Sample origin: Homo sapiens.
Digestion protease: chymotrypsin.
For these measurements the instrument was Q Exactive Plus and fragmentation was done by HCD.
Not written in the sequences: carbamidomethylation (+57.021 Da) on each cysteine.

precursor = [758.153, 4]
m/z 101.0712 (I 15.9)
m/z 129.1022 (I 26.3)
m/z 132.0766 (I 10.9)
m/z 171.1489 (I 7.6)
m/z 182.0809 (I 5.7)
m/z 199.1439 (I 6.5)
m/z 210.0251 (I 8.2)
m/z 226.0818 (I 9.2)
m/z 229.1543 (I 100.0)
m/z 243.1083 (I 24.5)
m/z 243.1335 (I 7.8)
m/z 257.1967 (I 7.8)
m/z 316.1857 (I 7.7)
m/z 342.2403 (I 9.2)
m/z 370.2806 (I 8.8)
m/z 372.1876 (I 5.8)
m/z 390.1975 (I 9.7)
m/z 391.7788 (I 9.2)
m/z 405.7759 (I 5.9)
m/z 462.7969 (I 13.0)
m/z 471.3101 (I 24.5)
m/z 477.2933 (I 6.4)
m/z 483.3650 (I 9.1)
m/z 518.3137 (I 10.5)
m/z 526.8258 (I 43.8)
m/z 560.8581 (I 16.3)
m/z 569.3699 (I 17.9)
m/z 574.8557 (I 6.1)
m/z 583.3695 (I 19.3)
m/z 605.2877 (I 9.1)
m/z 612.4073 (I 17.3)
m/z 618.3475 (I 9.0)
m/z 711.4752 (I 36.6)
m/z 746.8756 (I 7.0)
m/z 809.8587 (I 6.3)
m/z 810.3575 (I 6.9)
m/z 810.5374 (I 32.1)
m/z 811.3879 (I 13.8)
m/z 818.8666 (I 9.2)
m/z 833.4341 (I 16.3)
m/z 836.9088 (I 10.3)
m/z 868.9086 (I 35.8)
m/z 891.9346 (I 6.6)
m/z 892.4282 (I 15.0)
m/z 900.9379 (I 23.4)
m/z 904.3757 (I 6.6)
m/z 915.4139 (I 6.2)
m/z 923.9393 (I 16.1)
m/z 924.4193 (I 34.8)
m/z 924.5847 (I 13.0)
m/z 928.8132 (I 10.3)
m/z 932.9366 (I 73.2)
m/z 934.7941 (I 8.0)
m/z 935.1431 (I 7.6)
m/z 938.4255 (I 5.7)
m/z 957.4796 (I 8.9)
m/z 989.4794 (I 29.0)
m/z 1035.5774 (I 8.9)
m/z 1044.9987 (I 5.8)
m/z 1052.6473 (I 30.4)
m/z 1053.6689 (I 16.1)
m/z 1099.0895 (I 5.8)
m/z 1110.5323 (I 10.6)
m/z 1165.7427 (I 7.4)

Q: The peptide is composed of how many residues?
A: Its length is 26 residues.

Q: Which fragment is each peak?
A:
229.1543: y2
316.1857: y3
618.3475: y6
833.4341: y8
746.8756: y13^2
811.3879: y14^2
868.9086: y15^2
932.9366: y16^2
989.4794: y17^2
1110.5323: y19^2
257.1967: b2
129.1022: b2^2
370.2806: b3
483.3650: b4
612.4073: b5
711.4752: b6
810.5374: b7
405.7759: b7^2
924.5847: b8
462.7969: b8^2
1052.6473: b9
526.8258: b9^2
583.3695: b10^2
1099.0895: b18^2
836.9088: y15-64^2
900.9379: y16-64^2
923.9393: y16-18^2
924.4193: y16-17^2
957.4796: y17-64^2
1044.9987: y18-17^2
518.3137: b9-17^2
574.8557: b10-17^2
171.1489: internal VV-28
199.1439: internal VV
243.1083: internal NQ
243.1335: internal LE
390.1975: internal KSSS
101.0712: immonium Q

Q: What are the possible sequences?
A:
1. KKILEVVNQIQDEERM(+15.99)VQSQKSSSPL, 0.99

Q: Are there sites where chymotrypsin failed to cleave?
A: 1, C-terminal to L4.

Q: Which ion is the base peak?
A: At m/z 229.1543: y2, corresponding to the last 2 residues (PL), charge 1+.

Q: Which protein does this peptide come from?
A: Endonuclease domain-containing 1 protein (ENDOD1, O94919), residues 280 to 305.